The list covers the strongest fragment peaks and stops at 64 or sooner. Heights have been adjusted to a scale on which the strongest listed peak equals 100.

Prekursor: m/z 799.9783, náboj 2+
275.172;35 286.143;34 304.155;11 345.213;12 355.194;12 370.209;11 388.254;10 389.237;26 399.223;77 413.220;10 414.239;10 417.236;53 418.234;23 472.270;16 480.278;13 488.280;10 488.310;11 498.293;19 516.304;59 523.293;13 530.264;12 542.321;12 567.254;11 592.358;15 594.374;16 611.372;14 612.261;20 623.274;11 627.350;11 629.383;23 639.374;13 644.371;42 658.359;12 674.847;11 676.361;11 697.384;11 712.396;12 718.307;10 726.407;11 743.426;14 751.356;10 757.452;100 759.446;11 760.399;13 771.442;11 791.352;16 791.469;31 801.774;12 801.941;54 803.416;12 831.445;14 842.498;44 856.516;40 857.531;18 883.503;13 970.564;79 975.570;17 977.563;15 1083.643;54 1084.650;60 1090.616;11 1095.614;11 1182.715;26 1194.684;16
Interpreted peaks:
ion	m/z
y_7+	757.452
y_9+	970.564
b_4-H2O+	399.223
b_10+ isotope	1084.650
b_5+	516.304
b_10+	1083.643
b_4+	417.236
b_8+	842.498
y_6+	644.371
y_8+	856.516
y_3+	275.172
b_3-H2O+	286.143
p-NH3++	791.469
y_11+	1182.715
a_4+	389.237
b_6+	629.383
b_5-H2O+	498.293
b_11-NH3+	1194.684
b_7+	743.426
b_6-H2O+	611.372
y_10++	542.321
b_7-NH3+	726.407
b_3+	304.155
a_5+	488.310
internal IQQ	370.209
y_6-NH3+	627.350
y_4+	388.254
Assignment: TTTIVLNVIQQLAGK
Confidence: 0.99
Also possible: nothing close
Formula: C71H127N19O22; Theoretical neutral mass: 1597.9403 Da; Share of listed intensity explained: 64%; Bond coverage: 10 of 14; Precursor neutral mass: 1597.942 Da

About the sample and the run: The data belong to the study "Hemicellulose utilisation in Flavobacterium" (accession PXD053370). Species sampled: Flavobacterium sp. F52. Sample details: strain: DSM2064 (UW101); material: whole cells; medium: minimal A medium with glucose. The digestion used trypsin. The mass spectrometer was Orbitrap Fusion.